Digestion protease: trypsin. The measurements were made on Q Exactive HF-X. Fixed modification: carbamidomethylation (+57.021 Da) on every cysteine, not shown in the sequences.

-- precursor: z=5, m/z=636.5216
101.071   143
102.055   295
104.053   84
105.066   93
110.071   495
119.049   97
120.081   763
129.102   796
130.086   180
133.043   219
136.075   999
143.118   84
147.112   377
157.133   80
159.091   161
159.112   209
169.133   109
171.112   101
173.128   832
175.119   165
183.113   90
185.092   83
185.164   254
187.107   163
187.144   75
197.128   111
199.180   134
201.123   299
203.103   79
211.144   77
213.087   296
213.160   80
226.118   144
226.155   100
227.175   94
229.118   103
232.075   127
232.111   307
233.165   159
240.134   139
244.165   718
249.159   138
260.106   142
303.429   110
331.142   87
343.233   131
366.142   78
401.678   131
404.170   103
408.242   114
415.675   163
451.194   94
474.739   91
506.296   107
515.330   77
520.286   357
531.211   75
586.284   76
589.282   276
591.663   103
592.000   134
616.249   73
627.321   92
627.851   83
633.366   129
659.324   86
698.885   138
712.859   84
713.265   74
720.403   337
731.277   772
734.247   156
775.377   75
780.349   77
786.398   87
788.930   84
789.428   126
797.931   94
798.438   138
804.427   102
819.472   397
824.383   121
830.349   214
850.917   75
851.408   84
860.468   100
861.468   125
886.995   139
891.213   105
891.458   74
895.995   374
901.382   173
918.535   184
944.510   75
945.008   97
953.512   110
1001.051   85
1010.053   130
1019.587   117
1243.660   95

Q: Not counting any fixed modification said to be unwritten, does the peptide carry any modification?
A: Yes, deamidation on N5.

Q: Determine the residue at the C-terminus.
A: Residue: arginine (R).

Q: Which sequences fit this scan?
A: SCRPN[+0.9840]DVACVLDPVHTISHTVVSLPTFR, probability 98%

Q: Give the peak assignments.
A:
175.119  y1
520.286  y4
633.366  y5
720.403  y6
819.472  y7
918.535  y8
1019.587  y9
797.931  y14²⁺
895.995  y16²⁺
953.512  y17²⁺
1010.053  y18²⁺
404.170  b3
616.249  b5
731.277  b6
366.142  b6²⁺
830.349  b7
415.675  b7²⁺
901.382  b8
451.194  b8²⁺
531.211  b9²⁺
788.930  y14-H2O²⁺
789.428  y14-NH3²⁺
886.995  y16-H2O²⁺
944.510  y17-H2O²⁺
1001.051  y18-H2O²⁺
713.265  b6-H2O
331.142  int VAC
110.071  Imm-H
120.081  Imm-F
133.043  Imm-C(cam)
798.438  y14²⁺ M+1
945.008  y17-H2O²⁺ M+1